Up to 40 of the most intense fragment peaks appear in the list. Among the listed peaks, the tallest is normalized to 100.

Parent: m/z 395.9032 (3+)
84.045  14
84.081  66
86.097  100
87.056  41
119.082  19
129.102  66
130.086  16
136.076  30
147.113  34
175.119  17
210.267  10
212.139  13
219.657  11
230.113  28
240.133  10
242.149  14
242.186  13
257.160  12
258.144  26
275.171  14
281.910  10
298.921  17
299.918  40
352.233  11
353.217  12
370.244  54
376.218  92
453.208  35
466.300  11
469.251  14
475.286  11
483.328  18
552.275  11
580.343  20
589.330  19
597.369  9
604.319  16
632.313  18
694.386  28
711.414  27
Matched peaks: 147.113 = y1 | 275.171 = y2 | 376.218 = y3 | 475.286 = y4 | 589.330 = y5 | 242.186 = b2 | 370.244 = b3 | 483.328 = b4 | 597.369 = b5 | 711.414 = b6 | 129.102 = y1-H2O | 130.086 = y1-NH3 | 257.160 = y2-H2O | 258.144 = y2-NH3 | 352.233 = b3-H2O | 353.217 = b3-NH3 | 466.300 = b4-NH3 | 580.343 = b5-NH3 | 694.386 = b6-NH3 | 230.113 = TQ internal | 242.149 = LQ internal | 84.045 = immonium Q-NH3 | 84.081 = immonium K-NH3 | 86.097 = immonium L/I | 87.056 = immonium N
Peptide: KLQINNVTQK, almost certain, 99%
Elemental formula: C51H92N16O16
Monoisotopic mass: 1184.6877 Da
Explained intensity: 74%
Bonds covered: 8 of 9
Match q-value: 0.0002
Organism: Nitrososphaera viennensis
Neutral mass: 1184.688 Da

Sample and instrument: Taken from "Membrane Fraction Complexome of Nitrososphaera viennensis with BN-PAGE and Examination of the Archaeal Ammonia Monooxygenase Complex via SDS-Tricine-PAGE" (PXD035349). The biological material was derived from Nitrososphaera viennensis EN76. Proteolysis: trypsin. The mass spectrometer used for acquisition was Q Exactive HF. Fragment peaks have been charge-reduced to 1+ wherever their charge could be determined.